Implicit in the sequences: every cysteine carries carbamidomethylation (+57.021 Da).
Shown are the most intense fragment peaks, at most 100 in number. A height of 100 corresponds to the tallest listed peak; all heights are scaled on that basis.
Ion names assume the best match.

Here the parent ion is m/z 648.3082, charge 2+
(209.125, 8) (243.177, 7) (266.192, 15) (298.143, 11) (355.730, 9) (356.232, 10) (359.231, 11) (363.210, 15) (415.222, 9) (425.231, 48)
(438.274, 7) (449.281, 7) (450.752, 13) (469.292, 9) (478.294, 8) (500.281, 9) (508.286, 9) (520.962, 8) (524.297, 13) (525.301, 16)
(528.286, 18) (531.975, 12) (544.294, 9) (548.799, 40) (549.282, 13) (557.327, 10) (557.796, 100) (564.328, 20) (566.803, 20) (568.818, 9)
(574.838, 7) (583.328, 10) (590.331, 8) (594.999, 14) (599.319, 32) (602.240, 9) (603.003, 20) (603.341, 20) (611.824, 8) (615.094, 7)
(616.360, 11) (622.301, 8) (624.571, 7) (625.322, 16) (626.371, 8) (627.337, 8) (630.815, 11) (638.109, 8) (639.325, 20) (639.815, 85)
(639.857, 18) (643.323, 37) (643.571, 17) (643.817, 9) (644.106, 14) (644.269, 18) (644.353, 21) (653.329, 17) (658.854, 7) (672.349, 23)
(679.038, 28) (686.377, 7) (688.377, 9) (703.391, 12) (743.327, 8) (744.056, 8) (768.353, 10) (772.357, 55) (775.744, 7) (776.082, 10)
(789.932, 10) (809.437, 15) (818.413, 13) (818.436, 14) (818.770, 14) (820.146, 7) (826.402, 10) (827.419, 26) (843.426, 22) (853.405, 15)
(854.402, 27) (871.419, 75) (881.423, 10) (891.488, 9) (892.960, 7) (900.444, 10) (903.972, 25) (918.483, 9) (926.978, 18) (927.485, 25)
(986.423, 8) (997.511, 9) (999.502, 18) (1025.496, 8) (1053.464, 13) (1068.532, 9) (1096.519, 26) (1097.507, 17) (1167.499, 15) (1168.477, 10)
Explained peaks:
- 500.28: b(9)(2+)
- 528.29: b(5)
- 549.28: b(10)-NH3(2+)
- 557.80: b(10)(2+)
- 625.32: b(6)-H2O
- 639.33: prec-H2O(2+)
- 639.82: prec-NH3(2+)
- 643.32: b(6)
- 653.33: y(5)
- 768.35: y(6)
- 772.36: b(7)
- 843.43: a(8)
- 853.41: b(8)-H2O
- 854.40: b(8)-NH3
- 871.42: b(8)
- 881.42: y(7)
- 999.50: b(9)
- 1053.46: y(9)
- 1096.52: b(10)-H2O
- 1097.51: b(10)-NH3
- 1167.50: y(10)
Leading candidate: KNGDLDEVKDY [0.99]
Protein's organism: Homo sapiens
Measured neutral mass: 1294.602 Da
Order not shown by the fragments: G3-D4

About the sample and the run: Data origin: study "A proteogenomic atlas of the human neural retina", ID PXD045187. organism=Homo sapiens. Cleavage enzyme: chymotrypsin. The peptides were measured on timsTOF Pro 2.